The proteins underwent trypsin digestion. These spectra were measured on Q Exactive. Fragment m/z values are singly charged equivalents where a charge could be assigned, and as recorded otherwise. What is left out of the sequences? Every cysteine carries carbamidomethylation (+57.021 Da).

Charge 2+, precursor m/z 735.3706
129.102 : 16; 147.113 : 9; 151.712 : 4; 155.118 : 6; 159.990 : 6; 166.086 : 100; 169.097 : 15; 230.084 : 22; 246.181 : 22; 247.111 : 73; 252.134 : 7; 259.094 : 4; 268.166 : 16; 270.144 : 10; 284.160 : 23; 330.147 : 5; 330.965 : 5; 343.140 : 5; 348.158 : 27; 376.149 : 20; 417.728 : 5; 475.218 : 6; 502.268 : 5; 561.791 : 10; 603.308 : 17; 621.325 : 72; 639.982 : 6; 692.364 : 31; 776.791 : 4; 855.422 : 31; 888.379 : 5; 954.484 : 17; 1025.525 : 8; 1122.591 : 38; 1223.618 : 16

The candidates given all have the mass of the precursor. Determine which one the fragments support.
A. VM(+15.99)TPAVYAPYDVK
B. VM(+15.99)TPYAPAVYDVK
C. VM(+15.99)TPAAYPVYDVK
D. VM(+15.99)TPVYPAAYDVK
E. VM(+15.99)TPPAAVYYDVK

VM(+15.99)TPAVYAPYDVK, candidate A. Match counts for b and y ions: 12 for A, 8 for B, 9 for C, 8 for D and 8 for E.

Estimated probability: 0.99
Peaks accounted for:
m/z 129.102: y1-H2O
m/z 147.113: y1
m/z 169.097: internal PA
m/z 246.181: y2
m/z 247.111: b2
m/z 252.134: internal TPA-H2O
m/z 268.166: internal PAV
m/z 270.144: internal TPA
m/z 284.160: b3-CH4SO
m/z 330.147: b3-H2O
m/z 348.158: b3
m/z 376.149: internal PYD
m/z 475.218: internal PYDV
m/z 502.268: internal PAVYA
m/z 561.791: y10++
m/z 603.308: y5-H2O
m/z 621.325: y5
m/z 692.364: y6
m/z 855.422: y7
m/z 954.484: y8
m/z 1025.525: y9
m/z 1122.591: y10
m/z 1223.618: y11